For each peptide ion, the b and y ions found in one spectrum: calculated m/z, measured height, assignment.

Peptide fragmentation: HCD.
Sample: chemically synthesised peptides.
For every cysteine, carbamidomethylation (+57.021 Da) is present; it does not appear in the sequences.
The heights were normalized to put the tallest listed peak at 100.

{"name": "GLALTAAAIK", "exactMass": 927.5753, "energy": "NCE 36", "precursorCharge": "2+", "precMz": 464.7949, "mass_to_charge": [147.113,171.113,242.150,260.197,331.234,402.271,473.308,574.356,687.440,758.477], "i": [18,100,40,22,17,17,15,50,23,31], "annotation": ["y(1)","b(2)","b(3)","y(2)","y(3)","y(4)","y(5)","y(6)","y(7)","y(8)"]}

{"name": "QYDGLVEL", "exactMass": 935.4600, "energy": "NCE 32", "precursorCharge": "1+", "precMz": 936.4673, "mass_to_charge": [261.145,292.129,407.156,464.178,577.262,676.330,805.373], "i": [9,48,43,87,100,26,22], "annotation": ["y(2)","b(2)","b(3)","b(4)","b(5)","b(6)","b(7)"]}

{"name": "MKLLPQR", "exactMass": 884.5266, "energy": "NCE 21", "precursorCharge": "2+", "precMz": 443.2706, "mass_to_charge": [260.143,373.227,377.750,400.230,486.311,513.314,626.398,754.493], "i": [32,14,18,41,14,32,100,9], "annotation": ["b(2)","b(3)","y(6)(2+)","y(3)","b(4)","y(4)","y(5)","y(6)"]}

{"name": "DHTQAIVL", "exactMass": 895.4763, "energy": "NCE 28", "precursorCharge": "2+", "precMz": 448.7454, "mass_to_charge": [132.102,231.170,241.603,253.093,277.122,333.664,354.141,383.198,482.199,553.237,666.321,765.389], "i": [42,53,1,9,5,3,5,2,16,100,82,19], "annotation": ["y(1)","y(2)","b(4)(2+)","b(2)","b(5)(2+)","b(6)(2+)","b(3)","b(7)(2+)","b(4)","b(5)","b(6)","b(7)"]}

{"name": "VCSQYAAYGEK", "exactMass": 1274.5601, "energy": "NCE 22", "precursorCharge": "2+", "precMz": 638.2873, "mass_to_charge": [147.113,260.106,333.177,347.138,475.197,496.240,567.277,588.753,709.297,780.334,801.378,929.436,943.398,1016.468,1176.499], "i": [3,61,8,6,5,8,9,39,2,2,22,11,3,100,8], "annotation": ["y(1)","b(2)","y(3)","b(3)","b(4)","y(4)","y(5)","y(10)(2+)","b(6)","b(7)","y(7)","y(8)","b(8)","y(9)","y(10)"]}

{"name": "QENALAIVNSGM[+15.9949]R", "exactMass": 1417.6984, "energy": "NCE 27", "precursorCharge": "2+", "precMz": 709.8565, "mass_to_charge": [175.119,258.108,372.151,379.176,443.188,466.208,488.766,556.273,580.251,627.310,679.319,740.394,792.403,839.462,863.440,976.524,1047.562,1161.604,1290.647], "i": [2,24,13,5,24,9,1,15,39,14,77,7,66,2,100,38,13,23,2], "annotation": ["y(1)","b(2)","b(3)","y(3)","b(4)","y(4)","y(9)(2+)","b(5)","y(5)","b(6)","y(6)","b(7)","y(7)","b(8)","y(8)","y(9)","y(10)","y(11)","y(12)"]}

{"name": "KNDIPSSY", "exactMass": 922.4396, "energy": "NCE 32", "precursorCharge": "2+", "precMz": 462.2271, "mass_to_charge": [182.081,243.145,269.113,356.145,358.172,453.198,471.256,568.309,655.341,742.373], "i": [100,9,49,7,21,25,52,4,10,13], "annotation": ["y(1)","b(2)","y(2)","y(3)","b(3)","y(4)","b(4)","b(5)","b(6)","b(7)"]}

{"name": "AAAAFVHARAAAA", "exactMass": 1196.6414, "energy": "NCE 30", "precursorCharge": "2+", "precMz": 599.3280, "mass_to_charge": [143.081,161.092,214.119,285.156,334.185,383.720,432.224,448.248,457.254,483.767,492.772,519.286,528.291,530.305,531.293,554.804,563.809,667.363,668.352,766.432,913.500,984.537], "i": [33,12,44,43,22,18,28,17,35,22,27,47,50,32,15,38,35,100,29,57,54,17], "annotation": ["b(2)","y(2)","b(3)","b(4)","y(7)(2+)","y(8)(2+)","b(5)","b(9)(2+)","y(9)(2+)","b(10)(2+)","y(10)(2+)","b(11)(2+)","y(11)(2+)","y(6)","b(6)","b(12)(2+)","y(12)(2+)","y(7)","b(7)","y(8)","y(9)","y(10)"]}

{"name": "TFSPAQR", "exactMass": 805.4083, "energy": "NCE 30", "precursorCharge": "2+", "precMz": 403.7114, "mass_to_charge": [175.119,236.137,249.123,279.653,303.178,336.155,374.215,471.267,558.299,705.368], "i": [10,19,20,4,4,3,9,50,100,6], "annotation": ["y(1)","y(4)(2+)","b(2)","y(5)(2+)","y(2)","b(3)","y(3)","y(4)","y(5)","y(6)"]}

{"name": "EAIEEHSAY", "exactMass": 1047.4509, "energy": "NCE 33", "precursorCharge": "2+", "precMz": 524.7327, "mass_to_charge": [182.081,201.087,253.118,314.171,340.150,368.151,424.693,460.211,477.209,606.252,709.315,735.294,796.347,848.378,867.384,919.416], "i": [89,51,7,4,3,3,14,3,51,38,3,100,4,37,4,8], "annotation": ["y(1)","b(2)","y(2)","b(3)","y(3)","y(6)(2+)","y(7)(2+)","y(8)(2+)","y(4)","y(5)","b(6)","y(6)","b(7)","y(7)","b(8)","y(8)"]}

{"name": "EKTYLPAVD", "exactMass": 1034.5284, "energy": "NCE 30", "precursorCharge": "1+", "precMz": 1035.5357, "mass_to_charge": [233.113,258.145,359.193,401.203,514.287,522.256,635.340,803.430,902.498], "i": [11,31,13,100,26,20,52,9,23], "annotation": ["y(2)","b(2)","b(3)","y(4)","y(5)","b(4)","b(5)","b(7)","b(8)"]}

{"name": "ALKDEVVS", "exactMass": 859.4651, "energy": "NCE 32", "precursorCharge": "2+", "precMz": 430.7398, "mass_to_charge": [106.050,185.128,205.118,279.150,313.223,428.250,557.293,656.361,676.351,755.430], "i": [70,7,26,3,7,23,63,100,11,8], "annotation": ["y(1)","b(2)","y(2)","b(5)(2+)","b(3)","b(4)","b(5)","b(6)","y(6)","b(7)"]}